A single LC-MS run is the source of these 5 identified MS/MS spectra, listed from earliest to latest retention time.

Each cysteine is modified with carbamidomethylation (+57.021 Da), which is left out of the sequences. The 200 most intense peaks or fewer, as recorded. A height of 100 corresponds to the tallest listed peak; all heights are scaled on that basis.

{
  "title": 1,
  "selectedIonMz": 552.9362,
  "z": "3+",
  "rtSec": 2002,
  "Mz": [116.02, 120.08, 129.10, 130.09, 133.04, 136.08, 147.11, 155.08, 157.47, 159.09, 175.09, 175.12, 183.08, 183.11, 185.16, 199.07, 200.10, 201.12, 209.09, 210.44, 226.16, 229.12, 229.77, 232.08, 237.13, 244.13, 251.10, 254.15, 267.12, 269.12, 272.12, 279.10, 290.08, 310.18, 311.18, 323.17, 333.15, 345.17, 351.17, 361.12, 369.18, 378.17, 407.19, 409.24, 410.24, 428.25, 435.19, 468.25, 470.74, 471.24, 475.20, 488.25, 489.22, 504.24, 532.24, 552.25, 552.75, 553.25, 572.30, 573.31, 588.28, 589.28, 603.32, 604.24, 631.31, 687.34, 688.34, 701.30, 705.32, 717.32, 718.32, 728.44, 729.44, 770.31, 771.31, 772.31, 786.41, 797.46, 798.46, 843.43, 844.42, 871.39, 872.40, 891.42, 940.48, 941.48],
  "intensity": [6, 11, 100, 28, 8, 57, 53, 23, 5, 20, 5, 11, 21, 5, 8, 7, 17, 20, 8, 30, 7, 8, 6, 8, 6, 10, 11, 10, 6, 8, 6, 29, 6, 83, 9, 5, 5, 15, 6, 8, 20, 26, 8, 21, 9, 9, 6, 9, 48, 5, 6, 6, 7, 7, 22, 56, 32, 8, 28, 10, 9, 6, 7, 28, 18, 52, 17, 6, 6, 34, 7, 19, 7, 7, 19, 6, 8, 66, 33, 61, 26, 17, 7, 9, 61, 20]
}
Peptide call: LDKACEPGVDYVYK (very high)
Peak labels: y1-H2O 129.10; y1-NH3 130.09; imm. C(cam) 133.04; imm. Y 136.08; y1 147.11; internal PG 155.08; a2 201.12; b2 229.12; internal AC 232.08; internal DK 244.13; internal DY-CO 251.10; internal PGV 254.15; internal GVD 272.12; internal DY 279.10; internal CE 290.08; y2 310.18; y2 13C 311.18; internal ACE 361.12; internal PGVD 369.18; internal VDY 378.17; y3 409.24; b4-H2O 410.24; b4 428.25; internal GVDY 435.19; y8^2 470.74; y8^2 13C 471.24; internal DKAC 475.20; internal KACE 489.22; internal PGVDY 532.24; y4 572.30; y4 13C 573.31; b5 588.28; b5 13C 589.28; internal PGVDYV 631.31; y5 687.34; y5 13C 688.34; b6 717.32; b6 13C 718.32; y6 786.41; y7 843.43; b8 871.39; b8 13C 872.40; y8 940.48; y8 13C 941.48

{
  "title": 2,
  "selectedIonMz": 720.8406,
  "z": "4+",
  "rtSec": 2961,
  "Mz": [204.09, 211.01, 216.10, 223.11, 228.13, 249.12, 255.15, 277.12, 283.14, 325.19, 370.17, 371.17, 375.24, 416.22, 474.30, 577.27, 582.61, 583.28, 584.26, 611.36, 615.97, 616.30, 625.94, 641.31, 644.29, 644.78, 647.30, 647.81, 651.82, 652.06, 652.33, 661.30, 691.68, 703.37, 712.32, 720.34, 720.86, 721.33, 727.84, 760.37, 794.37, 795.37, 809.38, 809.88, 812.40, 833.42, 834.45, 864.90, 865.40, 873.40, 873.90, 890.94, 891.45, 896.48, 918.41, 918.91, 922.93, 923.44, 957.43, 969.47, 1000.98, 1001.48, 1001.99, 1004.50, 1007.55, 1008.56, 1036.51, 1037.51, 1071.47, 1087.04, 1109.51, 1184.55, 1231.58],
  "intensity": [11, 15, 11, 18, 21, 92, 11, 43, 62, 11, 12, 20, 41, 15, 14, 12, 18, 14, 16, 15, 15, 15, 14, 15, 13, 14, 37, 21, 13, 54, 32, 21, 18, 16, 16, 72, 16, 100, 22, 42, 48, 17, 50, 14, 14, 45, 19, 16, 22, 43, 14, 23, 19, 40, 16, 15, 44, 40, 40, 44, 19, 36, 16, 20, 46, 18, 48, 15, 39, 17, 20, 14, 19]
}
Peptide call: FEPGQSYAGVVQYSHSQM(ox)QEHVSLR (high)
Peak labels: internal AGV 228.13; a2 249.12; b2 277.12; internal PGQ 283.14; internal PGQS 370.17; y3 375.24; y4 474.30; y5 611.36; y23^4 651.82; y12^2 727.84; y13^2 809.38; y13^2 13C 809.88; y14-NH3^2 864.90; y14-NH3^2 13C 865.40; y14^2 873.40; y14^2 13C 873.90; y15-CH4SO^2 890.94; y15-CH4SO^2 13C 891.45; y15^2 922.93; y15^2 13C 923.44; y17^2 1000.98; y17^2 13C 1001.48; y17^2 13C2 1001.99; y18-CH4SO^2 1004.50; y18^2 1036.51; y19-NH3^2 1109.51

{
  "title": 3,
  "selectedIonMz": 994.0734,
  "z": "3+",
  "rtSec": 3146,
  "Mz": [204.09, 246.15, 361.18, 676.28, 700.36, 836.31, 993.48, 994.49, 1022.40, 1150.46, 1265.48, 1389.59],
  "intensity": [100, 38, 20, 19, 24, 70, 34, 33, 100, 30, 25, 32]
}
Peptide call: GRLNMQTGATEDDYYDGAWCAEDDAR (high)
Peak labels: y2 246.15; y3 361.18; y6 676.28; b6 700.36; y7 836.31; y8 1022.40; y10 1150.46; y11 1265.48; b13 1389.59

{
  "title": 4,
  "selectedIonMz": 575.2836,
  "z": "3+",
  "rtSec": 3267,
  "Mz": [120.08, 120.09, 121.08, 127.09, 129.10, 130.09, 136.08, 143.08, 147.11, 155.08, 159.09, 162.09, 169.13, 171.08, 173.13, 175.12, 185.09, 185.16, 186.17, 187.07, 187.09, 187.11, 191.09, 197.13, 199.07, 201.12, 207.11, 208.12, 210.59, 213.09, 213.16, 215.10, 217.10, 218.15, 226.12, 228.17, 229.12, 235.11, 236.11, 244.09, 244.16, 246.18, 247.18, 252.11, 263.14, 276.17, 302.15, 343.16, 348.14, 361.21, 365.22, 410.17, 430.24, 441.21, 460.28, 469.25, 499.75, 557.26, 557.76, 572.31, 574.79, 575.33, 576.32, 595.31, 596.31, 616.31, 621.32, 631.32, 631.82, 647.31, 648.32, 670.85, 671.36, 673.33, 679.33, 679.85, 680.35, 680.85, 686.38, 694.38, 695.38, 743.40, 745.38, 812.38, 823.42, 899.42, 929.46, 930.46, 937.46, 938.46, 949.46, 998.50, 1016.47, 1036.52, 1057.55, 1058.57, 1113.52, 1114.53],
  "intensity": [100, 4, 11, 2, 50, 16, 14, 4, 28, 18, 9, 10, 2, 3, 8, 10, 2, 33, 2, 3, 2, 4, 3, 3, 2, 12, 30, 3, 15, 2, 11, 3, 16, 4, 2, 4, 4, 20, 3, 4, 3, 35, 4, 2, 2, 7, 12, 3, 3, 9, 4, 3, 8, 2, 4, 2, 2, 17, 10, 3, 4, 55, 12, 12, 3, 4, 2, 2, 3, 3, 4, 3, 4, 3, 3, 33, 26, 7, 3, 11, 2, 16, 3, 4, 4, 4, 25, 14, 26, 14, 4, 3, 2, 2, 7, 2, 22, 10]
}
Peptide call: FSMPGFKGEGPEVDVK (very high)
Peak labels: imm. F 120.08; imm. F 13C 121.08; internal PG-CO 127.09; y1-H2O 129.10; y1-NH3 130.09; y1 147.11; internal PG 155.08; internal GE 187.07; internal VD-CO 187.11; internal EV-CO 201.12; a2 207.11; a2 13C 208.12; internal VD 215.10; b2-H2O 217.10; y2-H2O 228.17; internal EV 229.12; b2 235.11; b2 13C 236.11; internal GEG 244.09; y2 246.18; y2 13C 247.18; internal FK 276.17; internal PGF 302.15; b3-H2O 348.14; y3 361.21; internal PGFK 430.24; y4 460.28; internal PGFKGE 616.31; y12^2 631.32; y12^2 13C 631.82; y13-H2O^2 670.85; y13-H2O^2 13C 671.36; y13^2 679.85; y13^2 13C 680.35; y13^2 13C2 680.85; y6 686.38; y7 743.40; y9 929.46; y9 13C 930.46; y10 1057.55

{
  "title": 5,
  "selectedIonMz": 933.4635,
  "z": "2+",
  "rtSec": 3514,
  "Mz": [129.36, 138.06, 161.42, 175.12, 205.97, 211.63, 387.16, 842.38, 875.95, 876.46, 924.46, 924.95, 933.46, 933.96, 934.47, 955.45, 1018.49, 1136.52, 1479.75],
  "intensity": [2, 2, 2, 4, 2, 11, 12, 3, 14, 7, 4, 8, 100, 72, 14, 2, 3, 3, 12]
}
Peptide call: DRDPNSLLISCAVSYR (high)
Peak labels: y1 175.12; b3 387.16; y7 842.38; y15^2 875.95; prec-H2O^2 924.46; prec-NH3^2 924.95; prec^2 933.46; prec^2 13C 933.96; prec^2 13C2 934.47; y8 955.45; y13 1479.75

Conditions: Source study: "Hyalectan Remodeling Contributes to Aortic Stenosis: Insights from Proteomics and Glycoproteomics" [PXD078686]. The sample material stems from Homo sapiens. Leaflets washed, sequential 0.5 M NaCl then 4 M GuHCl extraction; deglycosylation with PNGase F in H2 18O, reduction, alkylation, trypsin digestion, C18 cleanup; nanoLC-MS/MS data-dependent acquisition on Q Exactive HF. Recorded for this sample: material: aortic valve leaflet; extract: 4 M guanidine hydrochloride extract (core matrisome), deglycosylated. The peptides come from proteins digested with trypsin. The instrument in this experiment was Q Exactive HF; ions were fragmented by HCD.